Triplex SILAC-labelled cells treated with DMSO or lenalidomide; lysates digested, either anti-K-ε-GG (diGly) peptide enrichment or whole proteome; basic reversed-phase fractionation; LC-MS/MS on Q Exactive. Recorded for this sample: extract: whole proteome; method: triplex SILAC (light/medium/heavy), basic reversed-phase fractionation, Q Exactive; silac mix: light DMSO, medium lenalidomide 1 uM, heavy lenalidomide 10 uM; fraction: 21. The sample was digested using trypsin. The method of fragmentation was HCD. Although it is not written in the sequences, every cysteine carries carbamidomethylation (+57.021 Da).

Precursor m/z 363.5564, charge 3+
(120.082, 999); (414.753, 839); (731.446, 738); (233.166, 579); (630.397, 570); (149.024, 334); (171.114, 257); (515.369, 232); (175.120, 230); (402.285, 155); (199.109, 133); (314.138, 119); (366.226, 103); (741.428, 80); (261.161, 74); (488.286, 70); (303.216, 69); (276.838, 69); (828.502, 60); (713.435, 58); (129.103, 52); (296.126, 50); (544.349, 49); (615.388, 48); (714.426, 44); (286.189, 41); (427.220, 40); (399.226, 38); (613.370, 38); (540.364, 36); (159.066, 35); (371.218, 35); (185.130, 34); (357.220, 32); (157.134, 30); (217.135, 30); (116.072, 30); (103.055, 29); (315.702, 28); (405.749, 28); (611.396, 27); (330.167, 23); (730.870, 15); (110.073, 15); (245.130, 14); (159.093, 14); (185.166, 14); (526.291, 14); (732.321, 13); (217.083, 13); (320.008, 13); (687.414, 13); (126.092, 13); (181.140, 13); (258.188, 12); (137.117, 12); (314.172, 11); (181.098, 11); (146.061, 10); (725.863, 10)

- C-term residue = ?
  Arginine, i.e. R.

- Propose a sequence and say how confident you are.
  IFPTDLVKR
Confidence: very strong, 99%
Lower-ranked matches: nothing close

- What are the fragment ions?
  * 175.120 = y1+
* 303.216 = y2+
* 402.285 = y3+
* 515.369 = y4+
* 258.188 = y4++
* 630.397 = y5+
* 315.702 = y5++
* 731.446 = y6+
* 366.226 = y6++
* 828.502 = y7+
* 414.753 = y7++
* 276.838 = y7+++
* 488.286 = y8++
* 261.161 = b2+
* 286.189 = y2-NH3+
* 613.370 = y5-NH3+
* 713.435 = y6-H2O+
* 357.220 = y6-H2O++
* 405.749 = y7-H2O++
* 233.166 = a2+
* 171.114 = internal PT-CO
* 181.098 = internal PT-H2O
* 199.109 = internal PT
* 217.083 = internal TD
* 217.135 = internal FP-CO
* 245.130 = internal FP
* 296.126 = internal PTD-H2O
* 314.138 = internal PTD
* 330.167 = internal TDL
* 427.220 = internal PTDL
* 526.291 = internal PTDLV
* 120.082 = Imm-F